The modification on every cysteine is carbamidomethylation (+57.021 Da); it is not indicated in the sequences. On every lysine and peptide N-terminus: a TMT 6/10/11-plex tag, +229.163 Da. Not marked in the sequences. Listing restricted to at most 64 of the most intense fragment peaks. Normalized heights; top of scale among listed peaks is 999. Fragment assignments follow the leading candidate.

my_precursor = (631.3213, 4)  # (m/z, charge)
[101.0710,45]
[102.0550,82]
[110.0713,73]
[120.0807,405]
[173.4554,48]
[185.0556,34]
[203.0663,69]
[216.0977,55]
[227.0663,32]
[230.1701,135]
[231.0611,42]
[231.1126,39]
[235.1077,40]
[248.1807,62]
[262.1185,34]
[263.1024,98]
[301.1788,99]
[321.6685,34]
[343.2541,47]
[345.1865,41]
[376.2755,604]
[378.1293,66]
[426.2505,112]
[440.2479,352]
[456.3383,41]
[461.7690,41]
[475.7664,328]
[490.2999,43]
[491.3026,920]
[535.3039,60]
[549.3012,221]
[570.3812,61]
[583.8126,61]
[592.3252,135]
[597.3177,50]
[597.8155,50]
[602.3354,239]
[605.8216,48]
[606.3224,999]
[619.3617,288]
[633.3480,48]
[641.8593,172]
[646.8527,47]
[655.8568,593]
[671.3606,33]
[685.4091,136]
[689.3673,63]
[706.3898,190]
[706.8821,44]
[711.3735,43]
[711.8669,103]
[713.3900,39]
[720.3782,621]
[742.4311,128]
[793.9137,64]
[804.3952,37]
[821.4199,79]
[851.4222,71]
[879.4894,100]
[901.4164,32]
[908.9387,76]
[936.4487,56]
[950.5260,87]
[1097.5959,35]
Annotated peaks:
376.2755  y1
491.3026  y2
619.3617  y3
706.3898  y4
821.4199  y5
936.4487  y6
343.2541  b1
456.3383  b2
570.3812  b3
685.4091  b4
742.4311  b5
879.4894  b6
440.2479  b6^2+
950.5260  b7
475.7664  b7^2+
1097.5959  b8
549.3012  b8^2+
606.3224  b9^2+
655.8568  b10^2+
720.3782  b11^2+
793.9137  b12^2+
851.4222  b13^2+
908.9387  b14^2+
602.3354  y3-NH3
301.1788  y3-H2O^2+
689.3673  y4-NH3
345.1865  y4-NH3^2+
804.3952  y5-NH3
597.3177  b9-H2O^2+
646.8527  b10-H2O^2+
711.3735  b11-H2O^2+
711.8669  b11-NH3^2+
185.0556  internal DS-H2O
203.0663  internal DS
216.0977  internal SQ
231.0611  internal DD
235.1077  internal FD-CO
262.1185  internal FN
263.1024  internal FD
378.1293  internal FDD
101.0710  immonium Q
102.0550  immonium E
110.0713  immonium H
120.0807  immonium F
230.1701  cleaved tag
597.8155  b9-H2O^2+ iso1
Top hit: ILNN[+0.9840]GHAFNVEFDDSQDK
Confidence: very strong
Precursor error: +2.8 ppm; Cleavages seen: 17 of 17; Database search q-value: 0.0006; Protein: Carbonic anhydrase 2 (CA2, P00918); Residues: 59-76; Taxon: Homo sapiens; Neutral mass: 2521.256 Da; Order taken from the database: none

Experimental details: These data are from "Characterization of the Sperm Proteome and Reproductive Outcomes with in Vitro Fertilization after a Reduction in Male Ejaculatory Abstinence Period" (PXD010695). Species sampled: Homo sapiens. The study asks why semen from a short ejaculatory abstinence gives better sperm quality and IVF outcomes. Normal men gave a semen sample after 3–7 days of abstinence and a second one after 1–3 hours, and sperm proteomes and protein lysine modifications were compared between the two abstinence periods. Recorded for this sample: material: sperm from semen; clinical group: normal. Digest: trypsin. How were the spectra acquired? On Orbitrap Fusion, using HCD.